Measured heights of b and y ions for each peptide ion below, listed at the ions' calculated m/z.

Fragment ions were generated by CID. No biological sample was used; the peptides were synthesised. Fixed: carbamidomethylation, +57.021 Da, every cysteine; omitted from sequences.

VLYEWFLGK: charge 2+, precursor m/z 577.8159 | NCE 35
204.134 4 y2
213.160 17 b2
317.218 3 y3
376.223 4 b3
464.287 7 y4
471.740 15 y7^2+
505.266 6 b4
528.282 3 y8^2+
650.366 13 y5
691.345 5 b5
779.409 16 y6
838.413 4 b6
942.472 100 y7
951.497 9 b7
1008.519 2 b8
1055.556 3 y8

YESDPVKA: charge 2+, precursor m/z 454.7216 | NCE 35
218.150 7 y2
265.153 44 y5^2+
293.113 53 b2
380.145 6 b3
410.198 2 b7^2+
414.271 36 y4
495.172 18 b4
529.298 6 y5
616.330 100 y6
691.293 19 b6
745.373 7 y7
819.388 2 b7

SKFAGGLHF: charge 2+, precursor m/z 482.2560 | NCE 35
166.086 10 y1
216.134 32 b2
237.129 3 y4^2+
303.145 9 y2
363.203 16 b3
374.692 3 y7^2+
399.716 60 b8^2+
416.229 2 y3
434.240 12 b4
438.740 6 y8^2+
473.251 27 y4
491.261 1 b5
530.272 23 y5
601.309 41 y6
661.367 7 b7
748.378 100 y7
798.426 24 b8

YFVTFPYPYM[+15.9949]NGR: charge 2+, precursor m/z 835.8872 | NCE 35
311.139 4 b2
410.207 2 b3
493.219 4 y4
507.229 4 y8^2+
511.255 4 b4
580.763 6 y9^2+
631.287 4 y10^2+
658.324 18 b5
680.821 5 y11^2+
753.335 15 y6
754.356 5 y12^2+
755.376 1 b6
916.398 3 y7
918.440 4 b7
1013.451 100 y8
1015.492 2 b8
1160.519 11 y9
1261.567 8 y10
1360.635 1 y11

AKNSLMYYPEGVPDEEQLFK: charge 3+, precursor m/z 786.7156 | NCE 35
294.181 1 y2
314.182 2 b3
407.265 2 y3
454.722 2 y7^2+
486.236 2 b8^2+
503.248 52 y8^2+
514.298 4 b5
535.324 2 y4
552.782 2 y9^2+
581.293 3 y10^2+
599.284 5 b10^2+
627.795 7 b11^2+
645.339 9 b6
645.814 3 y11^2+
664.366 5 y5
677.329 68 b12^2+
694.341 39 y12^2+
725.855 2 b13^2+
775.872 10 y13^2+
793.409 2 y6
808.402 16 b7
847.890 35 b15^2+
857.404 6 y14^2+
908.436 5 y7
912.411 2 b16^2+
922.924 2 y15^2+
971.466 32 b8
976.441 4 b17^2+
979.466 1 y16^2+
1005.489 100 y8
1022.982 4 y17^2+
1032.983 2 b18^2+
1080.004 1 y18^2+
1104.557 2 y9
1106.517 5 b19^2+
1161.579 4 y10
1197.561 3 b10
1254.582 2 b11
1353.651 15 b12
1387.674 3 y12

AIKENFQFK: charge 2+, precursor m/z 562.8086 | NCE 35
185.128 2 b2
294.181 6 y2
313.223 1 b3
422.240 2 y3
442.266 6 b4
470.748 100 y7^2+
527.290 10 y8^2+
569.308 3 y4
683.351 15 y5
703.377 2 b6
812.394 38 y6
831.436 3 b7
940.489 21 y7
978.504 3 b8

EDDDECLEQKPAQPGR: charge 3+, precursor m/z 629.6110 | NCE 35
245.077 13 b2
313.174 63 y6^2+
329.193 100 y3
360.104 7 b3
377.222 40 y7^2+
441.251 27 y8^2+
457.252 53 y4
475.131 13 b4
505.773 60 y9^2+
528.289 40 y5
562.315 77 y10^2+
604.173 40 b5
625.342 83 y6
642.330 93 y11^2+
680.272 10 b11^2+
706.851 37 y12^2+
715.791 30 b12^2+
753.437 40 y7
764.204 30 b6
779.820 93 b13^2+
821.878 30 y14^2+
828.346 10 b14^2+
856.857 10 b15^2+
877.288 17 b7
879.392 20 y15^2+
1006.331 20 b8
1134.389 30 b9
1262.484 23 b10

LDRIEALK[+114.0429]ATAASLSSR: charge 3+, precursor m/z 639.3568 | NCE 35
262.151 3 y2
310.672 1 y6^2+
314.177 14 b5^2+
349.183 13 y3
349.695 2 b6^2+
385.219 7 b3
396.714 2 y8^2+
406.237 3 b7^2+
432.233 1 y9^2+
462.267 13 y4
498.303 12 b4
527.306 36 b8^2+
549.299 44 y5
553.302 25 y10^2+
562.825 26 b9^2+
609.844 7 y11^2+
613.349 21 b10^2+
620.336 78 y6
627.346 57 b5
645.362 2 y12^2+
648.867 2 b11^2+
684.386 20 b12^2+
691.373 38 y7
698.383 20 b6
709.884 3 y13^2+
727.902 10 b13^2+
766.426 20 y14^2+
784.444 11 b14^2+
792.421 47 y8
811.467 100 b7
827.960 17 b15^2+
844.476 6 y15^2+
863.458 35 y9
871.476 13 b16^2+
901.990 8 y16^2+
1053.605 7 b8
1105.596 2 y10
1124.642 2 b9

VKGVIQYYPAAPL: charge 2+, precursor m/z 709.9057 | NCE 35
229.155 29 y2
300.192 4 y3
468.282 19 y5
497.345 5 b5
595.832 5 b11^2+
625.403 4 b6
631.345 10 y6
644.358 4 b12^2+
788.466 9 b7
794.408 3 y7
922.467 6 y8
951.530 26 b8
1035.551 2 y9
1119.620 9 b10
1190.657 100 b11
1191.641 53 y11

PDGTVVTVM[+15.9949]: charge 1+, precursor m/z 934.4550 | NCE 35
270.108 3 b3
366.169 5 y3
371.156 9 b4
465.238 17 y4
470.225 22 b5
564.306 3 y5
569.293 100 b6
670.341 34 b7
722.375 5 y7
769.409 82 b8

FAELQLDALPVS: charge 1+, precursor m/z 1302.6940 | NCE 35
702.382 2 b6
817.409 3 b7
888.446 15 b8
1001.530 100 b9
1084.589 3 y10
1197.651 16 b11

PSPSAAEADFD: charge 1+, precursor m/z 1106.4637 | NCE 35
369.177 3 b4
396.140 1 y3
440.214 6 b5
511.251 9 b6
596.220 5 y5
640.294 19 b7
667.257 4 y6
711.331 26 b8
738.294 3 y7
826.358 95 b9
922.379 100 y9
973.426 98 b10
1009.411 3 y10